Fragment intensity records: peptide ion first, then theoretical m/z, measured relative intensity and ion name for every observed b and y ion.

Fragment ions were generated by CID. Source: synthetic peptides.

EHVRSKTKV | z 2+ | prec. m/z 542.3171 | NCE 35
m=238.1656 i=1 = y4^2+
m=246.1812 i=11 = y2
m=267.1088 i=9 = b2
m=347.2289 i=11 = y3
m=359.7321 i=1 = y6^2+
m=366.1772 i=5 = b3
m=409.2664 i=3 = y7^2+
m=419.7301 i=10 = b7^2+
m=475.3239 i=36 = y4
m=477.7958 i=38 = y8^2+
m=483.7776 i=100 = b8^2+
m=522.2783 i=4 = b4
m=562.3559 i=2 = y5
m=609.3104 i=1 = b5
m=718.4570 i=4 = y6
m=737.4053 i=32 = b6
m=817.5254 i=10 = y7
m=838.4530 i=6 = b7
m=954.5844 i=1 = y8

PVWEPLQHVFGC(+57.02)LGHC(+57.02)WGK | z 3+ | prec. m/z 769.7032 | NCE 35
m=344.1552 i=1 = y5^2+
m=372.6660 i=1 = y6^2+
m=383.2078 i=7 = b3
m=390.2136 i=2 = y3
m=429.2080 i=2 = y7^2+
m=494.2560 i=8 = b8^2+
m=509.2233 i=4 = y8^2+
m=512.2504 i=16 = b4
m=537.7340 i=2 = y9^2+
m=543.7902 i=7 = b9^2+
m=550.2442 i=4 = y4
m=609.3031 i=3 = b5
m=611.2682 i=10 = y10^2+
m=617.3244 i=5 = b10^2+
m=660.8024 i=2 = y11^2+
m=687.3032 i=4 = y5
m=722.3872 i=5 = b6
m=725.8505 i=5 = b12^2+
m=744.3246 i=7 = y6
m=782.3925 i=2 = b13^2+
m=793.3612 i=2 = y13^2+
m=810.9032 i=3 = b14^2+
m=849.9032 i=1 = y14^2+
m=850.4457 i=7 = b7
m=857.4087 i=3 = y7
m=879.4327 i=4 = b15^2+
m=898.4296 i=100 = y15^2+
m=959.4480 i=2 = b16^2+
m=987.5047 i=2 = b8
m=1017.4393 i=4 = y8
m=1074.4608 i=7 = y9
m=1080.9984 i=4 = b18^2+
m=1086.5731 i=2 = b9
m=1221.5292 i=7 = y10
m=1233.6415 i=1 = b10
m=1320.5977 i=2 = y11
m=1457.6565 i=1 = y12
m=1563.7777 i=1 = b13
m=1585.7151 i=1 = y13

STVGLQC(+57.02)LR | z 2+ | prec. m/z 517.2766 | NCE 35
m=175.1190 i=13 = y1
m=189.0870 i=8 = b2
m=288.1554 i=15 = b3
m=288.2030 i=15 = y2
m=345.1768 i=13 = b4
m=345.1918 i=13 = y5^2+
m=373.7025 i=3 = y6^2+
m=423.2367 i=100 = y7^2+
m=448.2337 i=27 = y3
m=458.2609 i=17 = b5
m=473.7606 i=9 = y8^2+
m=576.2922 i=66 = y4
m=586.3195 i=8 = b6
m=689.3763 i=24 = y5
m=746.3502 i=96 = b7
m=746.3978 i=96 = y6
m=845.4662 i=27 = y7
m=859.4342 i=10 = b8
m=946.5139 i=1 = y8

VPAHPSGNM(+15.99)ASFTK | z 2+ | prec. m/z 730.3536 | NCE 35
m=248.1605 i=2 = y2
m=268.1656 i=1 = b3
m=380.6905 i=1 = b8^2+
m=395.2289 i=2 = y3
m=405.2245 i=28 = b4
m=454.2082 i=1 = b9^2+
m=482.2609 i=3 = y4
m=489.7267 i=1 = b10^2+
m=502.2773 i=2 = b5
m=528.2449 i=6 = y10^2+
m=533.2427 i=1 = b11^2+
m=553.2980 i=2 = y5
m=589.3093 i=2 = b6
m=596.7744 i=25 = y11^2+
m=606.7770 i=1 = b12^2+
m=632.2930 i=9 = y12^2+
m=646.3307 i=1 = b7
m=657.3008 i=1 = b13^2+
m=680.8193 i=30 = y13^2+
m=700.3334 i=3 = y6
m=760.3737 i=1 = b8
m=814.3763 i=1 = y7
m=871.3978 i=3 = y8
m=907.4091 i=1 = b9
m=958.4299 i=8 = y9
m=978.4462 i=3 = b10
m=1055.4827 i=100 = y10
m=1065.4781 i=2 = b11
m=1192.5415 i=2 = y11
m=1212.5466 i=4 = b12
m=1263.5786 i=4 = y12
m=1313.5942 i=2 = b13
m=1360.6315 i=1 = y13

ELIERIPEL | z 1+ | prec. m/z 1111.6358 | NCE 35
m=356.2180 i=3 = b3
m=358.1973 i=3 = y3
m=471.2813 i=3 = y4
m=485.2606 i=3 = b4
m=627.3824 i=44 = y5
m=641.3617 i=74 = b5
m=754.4457 i=31 = b6
m=756.4250 i=4 = y6
m=851.4985 i=7 = b7
m=869.5091 i=9 = y7
m=980.5411 i=100 = b8
m=982.5931 i=59 = y8

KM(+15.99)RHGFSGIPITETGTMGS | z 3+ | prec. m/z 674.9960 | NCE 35
m=276.1376 i=5 = b2
m=294.1118 i=4 = y3
m=387.1974 i=1 = b6^2+
m=395.1595 i=2 = y4
m=430.7134 i=1 = b7^2+
m=432.2387 i=1 = b3
m=452.1810 i=5 = y5
m=459.2242 i=2 = b8^2+
m=515.7662 i=57 = b9^2+
m=553.2286 i=13 = y6
m=564.2925 i=2 = b10^2+
m=569.2977 i=9 = b4
m=620.8346 i=38 = b11^2+
m=682.2712 i=1 = y7
m=735.8798 i=36 = b13^2+
m=773.3875 i=2 = b6
m=783.3189 i=8 = y8
m=786.4036 i=14 = b14^2+
m=796.3747 i=8 = y16^2+
m=814.9143 i=22 = b15^2+
m=860.4196 i=3 = b7
m=865.4382 i=58 = b16^2+
m=896.4030 i=7 = y9
m=917.4410 i=4 = b8
m=930.9584 i=100 = b17^2+
m=947.9429 i=33 = y18^2+
m=959.4691 i=26 = b18^2+
m=993.4557 i=18 = y10
m=1030.5251 i=2 = b9
m=1106.5398 i=2 = y11
m=1163.5613 i=1 = y12
m=1240.6619 i=1 = b11
m=1250.5933 i=1 = y13
m=1397.6617 i=1 = y14

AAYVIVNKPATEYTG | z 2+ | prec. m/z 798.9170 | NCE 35
m=306.1448 i=5 = b3
m=340.1503 i=12 = y3
m=405.2133 i=15 = b4
m=430.2554 i=1 = b8^2+
m=469.1929 i=5 = y4
m=514.3004 i=1 = b10^2+
m=518.2973 i=22 = b5
m=540.2720 i=1 = y10^2+
m=570.2406 i=7 = y5
m=617.3657 i=29 = b6
m=629.3455 i=19 = b12^2+
m=641.2777 i=3 = y6
m=646.3483 i=7 = y12^2+
m=710.8772 i=61 = b13^2+
m=727.8799 i=3 = y13^2+
m=731.4086 i=16 = b7
m=738.3304 i=47 = y7
m=761.4010 i=100 = b14^2+
m=763.3985 i=10 = y14^2+
m=859.5036 i=32 = b8
m=866.4254 i=13 = y8
m=956.5564 i=1 = b9
m=980.4683 i=23 = y9
m=1027.5935 i=11 = b10
m=1079.5367 i=23 = y10
m=1128.6411 i=12 = b11
m=1192.6208 i=10 = y11
m=1257.6837 i=38 = b12
m=1291.6892 i=2 = y12
m=1420.7471 i=8 = b13

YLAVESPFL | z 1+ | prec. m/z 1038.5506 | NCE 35
m=348.1918 i=3 = b3
m=376.2231 i=34 = y3
m=447.2602 i=7 = b4
m=463.2551 i=48 = y4
m=576.3028 i=12 = b5
m=592.2977 i=26 = y5
m=663.3348 i=64 = b6
m=691.3661 i=34 = y6
m=760.3876 i=14 = b7
m=762.4033 i=34 = y7
m=875.4873 i=1 = y8
m=907.4560 i=100 = b8

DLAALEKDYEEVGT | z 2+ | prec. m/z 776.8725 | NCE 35
m=229.1183 i=1 = b2
m=276.1554 i=2 = y3
m=300.1554 i=3 = b3
m=371.1925 i=4 = b4
m=371.2107 i=4 = b7^2+
m=405.1980 i=3 = y4
m=470.7166 i=1 = y8^2+
m=484.2766 i=6 = b5
m=510.2558 i=1 = b9^2+
m=534.2406 i=4 = y5
m=535.2379 i=1 = y9^2+
m=574.7772 i=5 = b10^2+
m=613.3192 i=7 = b6
m=627.2985 i=1 = y11^2+
m=639.2985 i=72 = b11^2+
m=662.8170 i=2 = y12^2+
m=688.8326 i=100 = b12^2+
m=697.3039 i=2 = y6
m=717.3434 i=56 = b13^2+
m=741.4141 i=7 = b7
m=812.3309 i=1 = y7
m=856.4411 i=4 = b8
m=940.4258 i=4 = y8
m=1019.5044 i=13 = b9
m=1069.4684 i=4 = y9
m=1148.5470 i=17 = b10
m=1182.5525 i=2 = y10
m=1253.5896 i=1 = y11
m=1277.5896 i=39 = b11
m=1324.6267 i=1 = y12
m=1376.6580 i=23 = b12
m=1433.6794 i=1 = b13
m=1437.7108 i=1 = y13

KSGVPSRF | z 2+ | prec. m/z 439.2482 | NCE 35
m=166.0863 i=1 = y1
m=216.1343 i=6 = b2
m=253.6397 i=1 = y4^2+
m=273.1557 i=1 = b3
m=303.1739 i=1 = y5^2+
m=322.1874 i=1 = y2
m=356.7086 i=6 = b7^2+
m=372.2242 i=17 = b4
m=375.2007 i=1 = y7^2+
m=409.2194 i=1 = y3
m=469.2769 i=1 = b5
m=506.2722 i=88 = y4
m=556.3090 i=1 = b6
m=605.3406 i=4 = y5
m=662.3621 i=34 = y6
m=712.4100 i=1 = b7
m=749.3940 i=100 = y7

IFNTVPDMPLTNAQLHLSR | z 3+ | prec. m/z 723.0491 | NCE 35
m=261.1598 i=1 = b2
m=262.1510 i=1 = y2
m=313.1927 i=1 = y5^2+
m=375.2027 i=1 = b3
m=375.2350 i=1 = y3
m=377.2219 i=1 = y6^2+
m=476.2504 i=1 = b4
m=512.2939 i=1 = y4
m=520.2858 i=1 = y9^2+
m=575.3188 i=12 = b5
m=625.3542 i=1 = y11^2+
m=625.3780 i=1 = y5
m=672.3715 i=1 = b6
m=690.8745 i=3 = y12^2+
m=748.3879 i=1 = y13^2+
m=753.4366 i=1 = y6
m=787.3985 i=1 = b7
m=796.9143 i=100 = y14^2+
m=824.4737 i=1 = y7
m=846.4485 i=5 = y15^2+
m=896.9562 i=2 = b16^2+
m=896.9724 i=2 = y16^2+
m=918.4390 i=1 = b8
m=938.5167 i=1 = y8
m=953.9938 i=14 = y17^2+
m=997.0142 i=1 = b18^2+
m=1015.4918 i=1 = b9
m=1027.5281 i=2 = y18^2+
m=1039.5643 i=1 = y9
m=1128.5758 i=1 = b10
m=1152.6484 i=1 = y10
m=1229.6234 i=1 = b11
m=1249.7012 i=1 = y11
m=1343.6664 i=1 = b12
m=1592.8213 i=1 = y14

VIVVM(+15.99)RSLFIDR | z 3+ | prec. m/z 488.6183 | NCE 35
m=175.1190 i=1 = y1
m=213.1598 i=9 = b2
m=275.6528 i=2 = y4^2+
m=290.1459 i=1 = y2
m=312.2282 i=2 = b3
m=332.1949 i=1 = y5^2+
m=357.7202 i=1 = b6^2+
m=401.2362 i=2 = b7^2+
m=403.2299 i=3 = y3
m=411.2966 i=1 = b4
m=453.7614 i=1 = y7^2+
m=457.7782 i=4 = b8^2+
m=527.2791 i=2 = y8^2+
m=531.3124 i=2 = b9^2+
m=550.2984 i=9 = y4
m=558.3320 i=1 = b5
m=576.8134 i=15 = y9^2+
m=587.8545 i=1 = b10^2+
m=626.3475 i=100 = y10^2+
m=663.3824 i=1 = y5
m=682.8896 i=4 = y11^2+
m=714.4331 i=1 = b6
m=750.4145 i=1 = y6
m=801.4651 i=1 = b7
m=906.5156 i=1 = y7
m=914.5492 i=1 = b8
m=1061.6176 i=1 = b9

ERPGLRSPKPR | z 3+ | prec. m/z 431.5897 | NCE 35
m=175.1190 i=4 = y1
m=192.1055 i=1 = b3^2+
m=200.6370 i=1 = y3^2+
m=220.6162 i=1 = b4^2+
m=249.1634 i=1 = y4^2+
m=272.1717 i=4 = y2
m=277.1583 i=1 = b5^2+
m=286.1510 i=12 = b2
m=292.6794 i=3 = y5^2+
m=355.2088 i=32 = b6^2+
m=370.7299 i=2 = y6^2+
m=383.2037 i=45 = b3
m=398.7249 i=8 = b7^2+
m=400.2667 i=3 = y3
m=427.2720 i=3 = y7^2+
m=440.2252 i=1 = b4
m=447.2512 i=3 = b8^2+
m=455.7827 i=6 = y8^2+
m=497.3195 i=18 = y4
m=504.3091 i=100 = y9^2+
m=511.2987 i=7 = b9^2+
m=553.3093 i=8 = b5
m=559.8251 i=12 = b10^2+
m=582.3596 i=1 = y10^2+
m=584.3515 i=17 = y5
m=709.4104 i=1 = b6
m=740.4526 i=1 = y6
m=853.5366 i=1 = y7
m=893.4952 i=1 = b8
m=910.5581 i=1 = y8
m=1007.6109 i=1 = y9

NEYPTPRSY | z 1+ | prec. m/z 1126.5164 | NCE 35
m=407.1561 i=2 = b3
m=425.2143 i=1 = y3
m=504.2089 i=1 = b4
m=522.2671 i=7 = y4
m=605.2566 i=1 = b5
m=623.3148 i=1 = y5
m=702.3093 i=2 = b6
m=720.3675 i=11 = y6
m=858.4105 i=6 = b7
m=883.4308 i=100 = y7
m=945.4424 i=5 = b8
m=1012.4734 i=2 = y8